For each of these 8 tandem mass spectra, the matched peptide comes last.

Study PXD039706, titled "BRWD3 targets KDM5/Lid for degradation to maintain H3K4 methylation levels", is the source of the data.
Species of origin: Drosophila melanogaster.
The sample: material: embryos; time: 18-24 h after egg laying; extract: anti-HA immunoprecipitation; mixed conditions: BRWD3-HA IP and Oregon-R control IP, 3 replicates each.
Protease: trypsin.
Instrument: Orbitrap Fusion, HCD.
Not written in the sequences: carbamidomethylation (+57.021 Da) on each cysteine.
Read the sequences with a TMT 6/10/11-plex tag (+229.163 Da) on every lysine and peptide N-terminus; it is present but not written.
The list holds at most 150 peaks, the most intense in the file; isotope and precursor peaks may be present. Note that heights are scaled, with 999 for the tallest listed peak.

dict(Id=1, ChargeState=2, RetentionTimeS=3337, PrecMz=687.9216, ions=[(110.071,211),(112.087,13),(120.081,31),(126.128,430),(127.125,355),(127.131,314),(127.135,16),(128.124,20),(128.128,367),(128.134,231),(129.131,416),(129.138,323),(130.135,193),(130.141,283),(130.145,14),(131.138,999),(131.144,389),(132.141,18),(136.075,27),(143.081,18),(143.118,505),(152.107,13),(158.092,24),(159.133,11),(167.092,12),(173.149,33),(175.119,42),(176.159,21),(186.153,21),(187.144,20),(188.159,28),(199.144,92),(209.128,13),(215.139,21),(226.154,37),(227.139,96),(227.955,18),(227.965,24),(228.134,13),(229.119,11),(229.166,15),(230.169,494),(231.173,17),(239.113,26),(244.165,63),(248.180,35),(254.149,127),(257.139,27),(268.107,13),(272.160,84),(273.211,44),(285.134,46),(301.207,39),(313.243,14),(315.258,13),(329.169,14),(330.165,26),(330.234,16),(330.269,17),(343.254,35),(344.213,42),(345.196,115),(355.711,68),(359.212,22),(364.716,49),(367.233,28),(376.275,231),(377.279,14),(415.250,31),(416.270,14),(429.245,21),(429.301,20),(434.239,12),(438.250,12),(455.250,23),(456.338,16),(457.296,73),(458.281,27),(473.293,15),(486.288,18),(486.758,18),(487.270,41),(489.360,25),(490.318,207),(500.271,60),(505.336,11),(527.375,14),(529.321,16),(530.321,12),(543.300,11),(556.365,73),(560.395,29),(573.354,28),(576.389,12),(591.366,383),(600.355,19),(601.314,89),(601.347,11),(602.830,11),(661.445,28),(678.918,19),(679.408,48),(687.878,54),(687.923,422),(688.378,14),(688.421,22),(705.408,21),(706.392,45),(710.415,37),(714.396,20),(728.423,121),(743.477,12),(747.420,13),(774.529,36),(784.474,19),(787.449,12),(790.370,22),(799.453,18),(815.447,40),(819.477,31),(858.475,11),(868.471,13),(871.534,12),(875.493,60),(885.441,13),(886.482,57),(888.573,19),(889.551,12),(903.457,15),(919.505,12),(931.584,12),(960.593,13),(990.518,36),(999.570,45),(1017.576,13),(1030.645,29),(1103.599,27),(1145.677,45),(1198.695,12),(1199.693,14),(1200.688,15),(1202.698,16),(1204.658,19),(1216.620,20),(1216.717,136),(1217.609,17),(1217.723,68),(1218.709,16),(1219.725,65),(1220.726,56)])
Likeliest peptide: ANADLTAIK
Assignment confidence: near certain
Competing matches: none close
Assignments: 126.13 = reporter, 127.13 = reporter, 127.13 = reporter, 127.14 = reporter, 128.12 = reporter, 128.13 = reporter, 128.13 = reporter, 129.13 = reporter, 129.14 = reporter, 130.14 = reporter, 130.14 = reporter, 130.15 = reporter, 131.14 = reporter, 131.14 = reporter, 132.14 = reporter+i, 230.17 = intact tag, 231.17 = intact tag+i, 273.21 = a1, 301.21 = b1, 376.28 = y1, 377.28 = y1+i, 415.25 = b2, 486.29 = b3, 489.36 = y2, 560.40 = y3, 601.31 = b4, 661.45 = y4, 678.92 = precursor-H2O^2, 679.41 = precursor-NH3^2, 687.92 = precursor^2, 688.42 = precursor^2+i, 714.40 = b5, 774.53 = y5, 787.45 = a6, 815.45 = b6, 868.47 = b7-H2O, 886.48 = b7, 889.55 = y6, 960.59 = y7, 999.57 = b8

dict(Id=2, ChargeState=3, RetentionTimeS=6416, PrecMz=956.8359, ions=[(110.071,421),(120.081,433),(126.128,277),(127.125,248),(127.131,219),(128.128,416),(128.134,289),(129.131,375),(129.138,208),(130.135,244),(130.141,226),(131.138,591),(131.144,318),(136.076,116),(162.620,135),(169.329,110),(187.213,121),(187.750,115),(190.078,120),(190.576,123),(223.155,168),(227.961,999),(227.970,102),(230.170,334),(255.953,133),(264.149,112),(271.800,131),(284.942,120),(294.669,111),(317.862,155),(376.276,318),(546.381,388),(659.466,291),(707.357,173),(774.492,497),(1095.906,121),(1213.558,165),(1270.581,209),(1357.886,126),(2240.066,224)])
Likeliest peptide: ENFSSTGNFGFGIQEHIDLGIK
Assignment confidence: very likely
Competing matches: none close
Assignments: 110.07 = Imm-H, 120.08 = Imm-F, 126.13 = reporter, 127.13 = reporter, 127.13 = reporter, 128.13 = reporter, 128.13 = reporter, 129.13 = reporter, 129.14 = reporter, 130.14 = reporter, 130.14 = reporter, 131.14 = reporter, 131.14 = reporter, 230.17 = intact tag, 376.28 = y1, 546.38 = y3, 659.47 = y4, 707.36 = b4, 774.49 = y5, 1213.56 = b9, 1270.58 = b10

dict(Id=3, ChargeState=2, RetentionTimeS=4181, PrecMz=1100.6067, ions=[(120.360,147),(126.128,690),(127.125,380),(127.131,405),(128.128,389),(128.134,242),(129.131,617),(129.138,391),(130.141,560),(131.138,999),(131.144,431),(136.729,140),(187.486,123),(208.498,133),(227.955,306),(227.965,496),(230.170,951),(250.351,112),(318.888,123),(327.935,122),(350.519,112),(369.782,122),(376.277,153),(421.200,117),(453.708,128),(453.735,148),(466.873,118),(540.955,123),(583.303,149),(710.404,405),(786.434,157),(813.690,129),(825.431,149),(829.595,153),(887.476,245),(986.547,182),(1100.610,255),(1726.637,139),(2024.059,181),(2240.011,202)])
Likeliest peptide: VQGSNATVLYIDYGNK
Assignment confidence: very likely
Competing matches: none close
Assignments: 126.13 = reporter, 127.13 = reporter, 127.13 = reporter, 128.13 = reporter, 128.13 = reporter, 129.13 = reporter, 129.14 = reporter, 130.14 = reporter, 131.14 = reporter, 131.14 = reporter, 230.17 = intact tag, 376.28 = y1, 710.40 = y4, 786.43 = b6, 825.43 = y5, 887.48 = b7, 986.55 = b8, 1100.61 = precursor^2

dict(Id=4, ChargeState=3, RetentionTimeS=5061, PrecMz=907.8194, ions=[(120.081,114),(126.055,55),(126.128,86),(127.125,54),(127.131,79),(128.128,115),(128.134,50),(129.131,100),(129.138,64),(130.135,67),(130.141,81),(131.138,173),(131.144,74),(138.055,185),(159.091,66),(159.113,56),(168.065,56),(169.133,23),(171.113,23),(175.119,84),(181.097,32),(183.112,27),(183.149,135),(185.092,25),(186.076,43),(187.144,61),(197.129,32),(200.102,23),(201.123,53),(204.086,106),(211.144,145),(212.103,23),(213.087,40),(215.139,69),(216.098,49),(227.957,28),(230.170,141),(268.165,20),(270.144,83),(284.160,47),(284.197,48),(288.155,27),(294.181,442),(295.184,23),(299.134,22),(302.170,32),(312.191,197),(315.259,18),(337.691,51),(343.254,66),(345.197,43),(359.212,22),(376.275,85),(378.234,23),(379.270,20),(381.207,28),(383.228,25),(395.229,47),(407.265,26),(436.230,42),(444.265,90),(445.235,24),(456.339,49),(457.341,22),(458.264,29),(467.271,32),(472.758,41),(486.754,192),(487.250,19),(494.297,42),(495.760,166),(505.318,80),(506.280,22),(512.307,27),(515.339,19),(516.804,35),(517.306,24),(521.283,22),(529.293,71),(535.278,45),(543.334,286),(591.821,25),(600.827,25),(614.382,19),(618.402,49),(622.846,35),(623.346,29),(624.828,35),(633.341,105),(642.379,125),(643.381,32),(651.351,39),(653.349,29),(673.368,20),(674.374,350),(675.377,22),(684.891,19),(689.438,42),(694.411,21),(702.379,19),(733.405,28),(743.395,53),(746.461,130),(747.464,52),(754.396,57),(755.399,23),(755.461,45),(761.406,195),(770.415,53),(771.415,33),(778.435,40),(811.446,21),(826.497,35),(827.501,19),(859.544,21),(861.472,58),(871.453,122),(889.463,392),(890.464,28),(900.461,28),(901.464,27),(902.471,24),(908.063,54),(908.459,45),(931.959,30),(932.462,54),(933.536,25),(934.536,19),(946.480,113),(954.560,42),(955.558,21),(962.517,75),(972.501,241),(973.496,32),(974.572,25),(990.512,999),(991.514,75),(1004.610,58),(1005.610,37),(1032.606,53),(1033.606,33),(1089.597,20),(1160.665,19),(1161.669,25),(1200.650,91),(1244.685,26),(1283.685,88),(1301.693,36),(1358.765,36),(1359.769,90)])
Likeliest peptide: REGFITVPDTTWDDIGALEK
Assignment confidence: very likely
Competing matches: none close
Assignments: 120.08 = Imm-F, 126.13 = reporter, 127.13 = reporter, 127.13 = reporter, 128.13 = reporter, 128.13 = reporter, 129.13 = reporter, 129.14 = reporter, 130.14 = reporter, 130.14 = reporter, 131.14 = reporter, 131.14 = reporter, 159.09 = Imm-W, 230.17 = intact tag, 376.28 = y1, 458.26 = b6-H2O^2, 467.27 = b6^2, 505.32 = y2, 516.80 = b7^2, 517.31 = b7^2+i, 618.40 = y3, 622.85 = b9^2, 623.35 = b9^2+i, 673.37 = b10^2, 689.44 = y4, 702.38 = b4-NH3, 746.46 = y5, 747.46 = y5+i, 859.54 = y6, 931.96 = b14^2, 932.46 = b14^2+i, 933.54 = b6, 934.54 = b6+i, 974.57 = y7, 1004.61 = a7, 1005.61 = a7+i, 1032.61 = b7, 1033.61 = b7+i, 1089.60 = y8, 1244.69 = b9

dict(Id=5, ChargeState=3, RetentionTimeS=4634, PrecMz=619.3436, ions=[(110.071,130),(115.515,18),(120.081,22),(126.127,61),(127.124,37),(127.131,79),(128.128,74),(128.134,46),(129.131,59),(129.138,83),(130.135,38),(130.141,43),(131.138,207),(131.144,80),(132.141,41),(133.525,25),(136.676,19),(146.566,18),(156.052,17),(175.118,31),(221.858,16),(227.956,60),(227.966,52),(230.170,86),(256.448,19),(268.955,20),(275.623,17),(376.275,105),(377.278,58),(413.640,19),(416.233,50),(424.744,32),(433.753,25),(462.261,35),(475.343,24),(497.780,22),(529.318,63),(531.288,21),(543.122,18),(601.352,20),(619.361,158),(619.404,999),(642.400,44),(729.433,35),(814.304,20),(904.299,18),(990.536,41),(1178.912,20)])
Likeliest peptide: DALISHGAAFLLQDR
Assignment confidence: near certain
Competing matches: none close
Assignments: 110.07 = Imm-H, 120.08 = Imm-F, 126.13 = reporter, 127.12 = reporter, 127.13 = reporter, 128.13 = reporter, 128.13 = reporter, 129.13 = reporter, 129.14 = reporter, 130.14 = reporter, 130.14 = reporter, 131.14 = reporter, 131.14 = reporter, 132.14 = reporter+i, 175.12 = y1, 230.17 = intact tag, 416.23 = b2, 424.74 = b6-H2O^2, 433.75 = b6^2, 462.26 = b7^2, 497.78 = b8^2, 529.32 = b3, 531.29 = y4, 642.40 = b4, 729.43 = b5, 990.54 = y9

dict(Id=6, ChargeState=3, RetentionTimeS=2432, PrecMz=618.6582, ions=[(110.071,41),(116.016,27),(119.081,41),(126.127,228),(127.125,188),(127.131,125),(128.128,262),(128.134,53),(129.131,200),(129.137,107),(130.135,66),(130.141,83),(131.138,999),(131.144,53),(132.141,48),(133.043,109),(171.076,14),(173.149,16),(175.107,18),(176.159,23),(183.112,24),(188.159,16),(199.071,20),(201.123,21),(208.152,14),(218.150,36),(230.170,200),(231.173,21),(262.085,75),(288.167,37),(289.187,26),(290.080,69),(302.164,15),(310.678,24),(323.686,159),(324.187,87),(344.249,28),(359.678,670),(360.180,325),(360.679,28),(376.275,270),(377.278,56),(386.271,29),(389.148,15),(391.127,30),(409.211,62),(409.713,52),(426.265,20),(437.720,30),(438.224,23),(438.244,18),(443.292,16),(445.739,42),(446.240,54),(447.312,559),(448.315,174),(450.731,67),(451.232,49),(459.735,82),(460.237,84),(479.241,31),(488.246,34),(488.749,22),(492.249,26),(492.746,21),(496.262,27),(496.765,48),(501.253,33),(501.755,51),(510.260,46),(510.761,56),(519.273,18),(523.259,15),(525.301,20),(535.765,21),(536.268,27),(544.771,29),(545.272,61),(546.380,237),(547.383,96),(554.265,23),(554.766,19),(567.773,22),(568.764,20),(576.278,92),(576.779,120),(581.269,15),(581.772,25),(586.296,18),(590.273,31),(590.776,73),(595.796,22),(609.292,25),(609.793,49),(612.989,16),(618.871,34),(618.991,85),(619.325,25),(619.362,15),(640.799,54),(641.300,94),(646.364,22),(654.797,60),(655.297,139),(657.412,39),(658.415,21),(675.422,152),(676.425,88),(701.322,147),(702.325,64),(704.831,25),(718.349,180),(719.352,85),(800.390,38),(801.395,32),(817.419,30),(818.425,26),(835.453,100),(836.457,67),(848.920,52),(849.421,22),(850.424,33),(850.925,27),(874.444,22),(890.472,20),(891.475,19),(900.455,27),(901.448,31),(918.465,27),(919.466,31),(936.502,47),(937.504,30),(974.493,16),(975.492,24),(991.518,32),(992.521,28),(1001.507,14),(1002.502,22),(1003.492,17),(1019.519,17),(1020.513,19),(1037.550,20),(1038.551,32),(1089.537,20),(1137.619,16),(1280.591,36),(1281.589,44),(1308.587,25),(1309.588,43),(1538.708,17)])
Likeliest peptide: RGCDVTTCEVAK
Assignment confidence: near certain
Competing matches: none close
Assignments: 126.13 = reporter, 127.13 = reporter, 127.13 = reporter, 128.13 = reporter, 128.13 = reporter, 129.13 = reporter, 129.14 = reporter, 130.14 = reporter, 130.14 = reporter, 131.14 = reporter, 131.14 = reporter, 132.14 = reporter+i, 133.04 = Imm-C(cam), 183.11 = internal VT-H2O, 201.12 = internal VT, 230.17 = intact tag, 231.17 = intact tag+i, 262.09 = internal TC, 290.08 = internal CE, 302.16 = b3^2, 359.68 = b4^2, 360.18 = b4^2+i, 360.68 = b4^2+2i, 376.28 = y1, 377.28 = y1+i, 386.27 = b1, 389.15 = internal CEV, 391.13 = internal TCE, 409.21 = b5^2, 409.71 = b5^2+i, 426.27 = b2-NH3, 443.29 = b2, 447.31 = y2, 448.32 = y2+i, 450.73 = b6-H2O^2, 451.23 = b6-H2O^2+i, 459.74 = b6^2, 460.24 = y6-NH3^2, 501.25 = b7-H2O^2, 510.26 = b7^2, 510.76 = y7-NH3^2, 519.27 = y7^2, 546.38 = y3, 547.38 = y3+i, 581.27 = b8-H2O^2, 586.30 = b3-NH3, 590.27 = b8^2, 654.80 = b9^2, 657.41 = y4-H2O, 658.42 = y4-H2O+i, 675.42 = y4, 676.43 = y4+i, 701.32 = b4-NH3, 702.33 = b4-NH3+i, 718.35 = b4, 719.35 = b4+i, 800.39 = b5-NH3, 801.40 = b5-NH3+i, 817.42 = b5, 818.43 = b5+i, 835.45 = y5, 836.46 = y5+i, 890.47 = a6, 891.48 = a6+i, 900.46 = b6-H2O, 918.47 = b6, 919.47 = y6-NH3, 936.50 = y6, 937.50 = y6+i, 991.52 = a7, 992.52 = a7+i, 1001.51 = b7-H2O, 1019.52 = b7, 1020.51 = y7-NH3, 1037.55 = y7, 1280.59 = a9, 1281.59 = a9+i, 1308.59 = b9

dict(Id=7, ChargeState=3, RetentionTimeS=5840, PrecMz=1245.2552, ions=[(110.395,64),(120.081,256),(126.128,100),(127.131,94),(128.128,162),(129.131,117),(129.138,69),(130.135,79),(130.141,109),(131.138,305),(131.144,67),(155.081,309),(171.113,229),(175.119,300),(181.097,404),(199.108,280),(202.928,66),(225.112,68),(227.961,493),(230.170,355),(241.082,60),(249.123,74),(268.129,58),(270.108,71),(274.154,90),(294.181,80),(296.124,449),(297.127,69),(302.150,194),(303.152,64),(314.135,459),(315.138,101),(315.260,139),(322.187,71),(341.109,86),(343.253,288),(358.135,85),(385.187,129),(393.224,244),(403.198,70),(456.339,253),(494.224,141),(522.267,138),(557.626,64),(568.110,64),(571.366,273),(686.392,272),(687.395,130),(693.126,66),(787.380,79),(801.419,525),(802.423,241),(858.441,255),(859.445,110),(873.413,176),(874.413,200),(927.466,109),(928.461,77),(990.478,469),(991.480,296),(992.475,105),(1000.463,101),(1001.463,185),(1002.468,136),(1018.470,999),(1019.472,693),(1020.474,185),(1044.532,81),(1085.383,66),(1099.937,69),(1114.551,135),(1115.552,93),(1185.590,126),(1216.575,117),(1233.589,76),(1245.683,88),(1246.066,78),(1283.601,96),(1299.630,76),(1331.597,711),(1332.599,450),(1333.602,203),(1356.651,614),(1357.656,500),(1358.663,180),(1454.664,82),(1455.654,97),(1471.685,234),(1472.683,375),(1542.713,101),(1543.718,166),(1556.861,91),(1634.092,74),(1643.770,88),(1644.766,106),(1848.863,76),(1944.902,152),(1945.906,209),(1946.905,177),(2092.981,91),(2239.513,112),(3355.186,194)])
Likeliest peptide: IIDDDGCPTDPTIFPGFTADGNALQSTYEAFR
Assignment confidence: near certain
Competing matches: none close
Assignments: 120.08 = Imm-F, 126.13 = reporter, 127.13 = reporter, 128.13 = reporter, 129.13 = reporter, 129.14 = reporter, 130.14 = reporter, 130.14 = reporter, 131.14 = reporter, 131.14 = reporter, 155.08 = internal PG, 171.11 = internal PT-CO, 175.12 = y1, 181.10 = internal PT-H2O, 199.11 = internal PT, 230.17 = intact tag, 249.12 = internal FT, 296.12 = internal PTD-H2O, 297.13 = internal PTD-H2O+i, 302.15 = internal FPG, 303.15 = internal FPG+i, 314.14 = internal PTD, 315.14 = internal PTD+i, 315.26 = a1, 322.19 = y2, 343.25 = b1, 358.14 = internal ADGN, 393.22 = y3, 403.20 = internal PGFT, 456.34 = b2, 522.27 = y4, 571.37 = b3, 686.39 = b4, 687.40 = b4+i, 801.42 = b5, 802.42 = b5+i, 858.44 = b6, 859.45 = b6+i, 873.41 = y7, 990.48 = a7, 991.48 = a7+i, 992.48 = a7+2i, 1000.46 = b7-H2O, 1001.46 = y8, 1002.47 = y8+i, 1018.47 = b7, 1019.47 = b7+i, 1020.47 = b7+2i, 1114.55 = y9, 1115.55 = y9+i, 1185.59 = y10, 1216.58 = b9, 1299.63 = y11, 1331.60 = b10, 1332.60 = b10+i, 1333.60 = b10+2i, 1356.65 = y12, 1357.66 = y12+i, 1358.66 = y12+2i, 1454.66 = y13-NH3, 1471.69 = y13, 1472.68 = y13+i, 1542.71 = y14, 1543.72 = y14+i, 1643.77 = y15, 1644.77 = y15+i, 1944.90 = y18, 1945.91 = y18+i, 1946.91 = y18+2i

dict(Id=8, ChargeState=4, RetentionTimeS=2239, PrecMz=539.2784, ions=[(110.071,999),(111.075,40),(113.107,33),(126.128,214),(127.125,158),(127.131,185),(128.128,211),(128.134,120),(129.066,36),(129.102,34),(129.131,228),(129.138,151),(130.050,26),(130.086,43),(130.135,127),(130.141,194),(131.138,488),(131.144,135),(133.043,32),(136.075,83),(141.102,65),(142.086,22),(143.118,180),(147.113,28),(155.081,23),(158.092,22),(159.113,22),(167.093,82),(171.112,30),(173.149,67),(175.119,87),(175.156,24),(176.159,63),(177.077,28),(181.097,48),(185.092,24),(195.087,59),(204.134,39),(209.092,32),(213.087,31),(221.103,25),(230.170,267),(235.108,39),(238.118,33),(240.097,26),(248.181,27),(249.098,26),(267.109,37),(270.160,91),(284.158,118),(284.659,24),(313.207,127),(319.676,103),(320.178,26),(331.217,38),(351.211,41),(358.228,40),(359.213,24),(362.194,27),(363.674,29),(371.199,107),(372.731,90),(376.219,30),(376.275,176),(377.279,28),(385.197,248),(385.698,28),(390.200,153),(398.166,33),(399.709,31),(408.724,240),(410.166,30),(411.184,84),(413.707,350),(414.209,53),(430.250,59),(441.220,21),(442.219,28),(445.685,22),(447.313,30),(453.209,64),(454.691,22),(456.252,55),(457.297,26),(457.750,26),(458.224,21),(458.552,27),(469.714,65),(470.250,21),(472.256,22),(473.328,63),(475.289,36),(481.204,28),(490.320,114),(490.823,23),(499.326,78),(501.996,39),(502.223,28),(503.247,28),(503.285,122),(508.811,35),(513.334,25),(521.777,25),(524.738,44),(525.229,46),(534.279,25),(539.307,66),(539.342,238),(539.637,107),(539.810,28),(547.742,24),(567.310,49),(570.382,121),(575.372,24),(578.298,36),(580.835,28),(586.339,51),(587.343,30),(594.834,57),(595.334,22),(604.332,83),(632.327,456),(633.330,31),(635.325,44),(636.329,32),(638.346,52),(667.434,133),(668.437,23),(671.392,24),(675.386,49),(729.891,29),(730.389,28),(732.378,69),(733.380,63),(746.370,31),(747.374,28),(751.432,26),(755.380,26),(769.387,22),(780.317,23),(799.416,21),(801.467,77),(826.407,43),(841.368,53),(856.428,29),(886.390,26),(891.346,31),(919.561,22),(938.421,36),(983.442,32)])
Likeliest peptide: EAHAIYQQQTTNVHER
Assignment confidence: near certain
Competing matches: none close
Assignments: 110.07 = Imm-H, 111.08 = Imm-H+i, 126.13 = reporter, 127.13 = reporter, 127.13 = reporter, 128.13 = reporter, 128.13 = reporter, 129.13 = reporter, 129.14 = reporter, 130.14 = reporter, 130.14 = reporter, 131.14 = reporter, 131.14 = reporter, 136.08 = Imm-Y, 158.09 = y1-NH3, 175.12 = y1, 230.17 = intact tag, 284.16 = b3^2, 284.66 = b3^2+i, 319.68 = b4^2, 320.18 = b4^2+i, 331.22 = a1, 359.21 = b1, 376.22 = b5^2, 430.25 = b2, 441.22 = y3, 457.75 = b6^2, 521.78 = b7^2, 567.31 = b3, 638.35 = b4, 751.43 = b5, 755.38 = y6, 856.43 = y7